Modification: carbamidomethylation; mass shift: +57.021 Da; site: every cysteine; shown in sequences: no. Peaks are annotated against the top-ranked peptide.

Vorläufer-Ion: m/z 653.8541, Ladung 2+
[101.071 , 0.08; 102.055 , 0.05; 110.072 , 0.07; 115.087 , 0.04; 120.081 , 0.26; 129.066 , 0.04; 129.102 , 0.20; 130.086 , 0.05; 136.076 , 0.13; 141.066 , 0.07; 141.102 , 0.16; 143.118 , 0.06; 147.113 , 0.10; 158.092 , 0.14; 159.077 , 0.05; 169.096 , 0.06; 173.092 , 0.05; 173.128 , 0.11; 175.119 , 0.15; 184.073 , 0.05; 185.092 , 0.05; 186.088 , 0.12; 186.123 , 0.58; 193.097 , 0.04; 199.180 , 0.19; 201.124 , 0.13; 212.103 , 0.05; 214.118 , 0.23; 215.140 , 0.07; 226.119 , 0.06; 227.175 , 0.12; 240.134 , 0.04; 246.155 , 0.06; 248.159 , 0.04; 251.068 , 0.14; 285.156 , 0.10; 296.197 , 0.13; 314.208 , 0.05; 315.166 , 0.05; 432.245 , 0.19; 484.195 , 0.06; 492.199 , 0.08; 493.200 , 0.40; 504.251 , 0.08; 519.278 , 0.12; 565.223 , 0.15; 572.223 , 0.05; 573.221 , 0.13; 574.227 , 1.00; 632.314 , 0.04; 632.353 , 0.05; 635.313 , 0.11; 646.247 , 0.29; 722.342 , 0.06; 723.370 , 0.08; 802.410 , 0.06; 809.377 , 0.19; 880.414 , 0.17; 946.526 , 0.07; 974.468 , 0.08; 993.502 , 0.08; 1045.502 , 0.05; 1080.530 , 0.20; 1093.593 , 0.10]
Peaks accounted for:
m/z 175.119: y(1)
m/z 246.155: y(2)
m/z 635.313: y(5)
m/z 722.342: y(6)
m/z 809.377: y(7)
m/z 880.414: y(8)
m/z 993.502: y(9)
m/z 1080.530: y(10)
m/z 227.175: b(2)
m/z 314.208: b(3)
m/z 158.092: y(1)-NH3
m/z 296.197: b(3)-H2O
m/z 199.180: a(2)
m/z 102.055: imm E
m/z 136.076: imm Y
Interpretation: LLSLASSPYEAR (prob. 99%)
Mods: none; Molecular formula: C58H95N15O19; Theoretical neutral mass: 1305.6929 Da; Bond coverage: 8 of 11; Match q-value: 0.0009; Taxon: Chlorella vulgaris; Measured neutral mass: 1305.694 Da; Order taken from the database: P8-E10

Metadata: Species of origin: Chlorella vulgaris. Recorded for this sample: material: whole cells; treatment: spark discharge; extract: pellet; time: directly processed. The sample was digested using trypsin. Tandem mass spectra were obtained on Q Exactive by means of HCD fragmentation.